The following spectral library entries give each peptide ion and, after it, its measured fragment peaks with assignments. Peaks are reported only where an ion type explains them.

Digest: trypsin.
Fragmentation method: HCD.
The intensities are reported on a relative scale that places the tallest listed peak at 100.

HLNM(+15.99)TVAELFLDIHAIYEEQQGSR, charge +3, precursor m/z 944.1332
110.070:31% (H immonium);223.155:49% (a_2);251.150:72% (b_2);322.189:12% (int(IHA));347.182:11% (b_3-H2O);376.187:10% (int(FLD));513.258:10% (b_9(2+));575.294:12% (y_5);659.317:34% (y_11(2+));704.336:19% (y_6)
712.353:12% (b_6);715.860:13% (y_12(2+));783.383:9% (b_7);825.924:17% (b_14(2+));833.381:23% (y_7);861.446:20% (b_15(2+));912.436:26% (b_8);938.466:13% (precursor-NH3(3+));996.446:74% (y_8);1025.516:31% (b_9)
1060.039:10% (y_18(2+));1060.535:14% (y_18(2+)+i);1109.535:82% (y_9);1160.070:10% (y_20(2+));1172.581:12% (b_10);1180.568:100% (y_10);1317.629:52% (y_11);1319.656:9% (b_23-H2O(2+));1336.707:12% (b_12-CH4SO);1400.705:30% (b_12)
1430.721:17% (y_12);1513.778:16% (b_13);1545.730:18% (y_13);1658.820:11% (y_14)
How sure: 0.99

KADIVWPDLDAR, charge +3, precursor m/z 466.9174
159.091:78% (W immonium);175.118:11% (y_1);183.112:20% (b_2-NH3);200.138:100% (b_2);213.086:14% (int(PD));229.123:10% (y_4-NH3(2+));246.156:55% (y_2);315.164:12% (b_3);343.677:26% (y_6(2+));361.181:12% (y_3)
474.265:30% (y_4);499.325:29% (a_5);527.318:32% (b_5);589.294:42% (y_5);686.348:82% (y_6);713.393:14% (b_6)
How sure: 0.99

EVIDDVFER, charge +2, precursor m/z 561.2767
86.095:27% (L/I immonium);175.118:11% (y_1);201.122:68% (a_2);211.106:10% (b_2-H2O);229.117:36% (b_2);451.231:26% (y_3);550.299:31% (y_4);665.324:40% (y_5);780.354:100% (y_6);893.435:71% (y_7)
How sure: 0.99